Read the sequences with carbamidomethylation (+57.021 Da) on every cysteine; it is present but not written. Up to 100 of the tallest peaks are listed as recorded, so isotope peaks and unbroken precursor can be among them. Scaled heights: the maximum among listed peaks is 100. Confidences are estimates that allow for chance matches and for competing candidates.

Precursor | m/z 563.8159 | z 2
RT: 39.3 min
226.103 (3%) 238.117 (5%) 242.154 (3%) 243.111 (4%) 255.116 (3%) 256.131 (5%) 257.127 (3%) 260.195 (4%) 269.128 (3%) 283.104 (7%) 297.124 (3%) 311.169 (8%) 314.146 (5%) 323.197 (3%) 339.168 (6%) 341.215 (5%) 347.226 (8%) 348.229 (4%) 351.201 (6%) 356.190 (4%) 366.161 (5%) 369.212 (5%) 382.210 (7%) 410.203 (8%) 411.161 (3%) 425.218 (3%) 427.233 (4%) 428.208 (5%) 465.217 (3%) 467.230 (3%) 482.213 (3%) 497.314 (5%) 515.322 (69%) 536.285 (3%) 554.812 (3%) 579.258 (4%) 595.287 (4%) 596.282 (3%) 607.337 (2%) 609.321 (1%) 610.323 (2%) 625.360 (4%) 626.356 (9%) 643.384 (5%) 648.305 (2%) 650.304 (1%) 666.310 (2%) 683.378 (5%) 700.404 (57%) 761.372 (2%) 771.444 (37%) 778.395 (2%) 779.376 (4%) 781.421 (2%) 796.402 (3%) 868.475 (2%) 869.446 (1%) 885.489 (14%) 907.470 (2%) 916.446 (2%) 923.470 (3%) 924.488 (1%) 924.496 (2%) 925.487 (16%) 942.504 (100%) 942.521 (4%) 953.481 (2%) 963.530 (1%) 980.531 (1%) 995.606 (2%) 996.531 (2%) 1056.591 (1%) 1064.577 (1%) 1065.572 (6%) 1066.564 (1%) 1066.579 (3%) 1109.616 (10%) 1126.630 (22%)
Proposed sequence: AIGNAGQPASIK [0.99]
Mods: none | Calculated mass: 1125.6142 Da | Mass error: +2.7 ppm | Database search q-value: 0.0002 | Measured neutral mass: 1125.617 Da | Order taken from the database: A1-I2, P8-A9
Interpreted peaks:
- 242.154: b3
- 243.111: internal-GNA
- 256.131: internal-PAS
- 257.127: internal-AGQ
- 260.195: y2
- 339.168: b4-NH3
- 347.226: y3
- 356.190: b4
- 410.203: b5-NH3
- 427.233: b5
- 467.230: b6-NH3
- 497.314: y5-H2O
- 515.322: y5
- 554.812: p-H2O^2+
- 595.287: b7-NH3
- 625.360: y6-H2O
- 626.356: y6-NH3
- 643.384: y6
- 683.378: y7-NH3
- 700.404: y7
- 771.444: y8
- 868.475: y9-NH3
- 885.489: y9
- 924.488: y10-H2O
- 925.487: y10-NH3
- 942.504: y10
- 980.531: b11
- 1126.630: p

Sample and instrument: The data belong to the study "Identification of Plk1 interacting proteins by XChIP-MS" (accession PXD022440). The specimen is from Xenopus laevis. The sample: material: chromatin immunoprecipitate from sperm nuclei replicated in egg extract; extract: formaldehyde cross-linked chromatin immunoprecipitation, in-gel tryptic digest. The digesting enzyme was trypsin. Source instrument: TripleTOF 4600.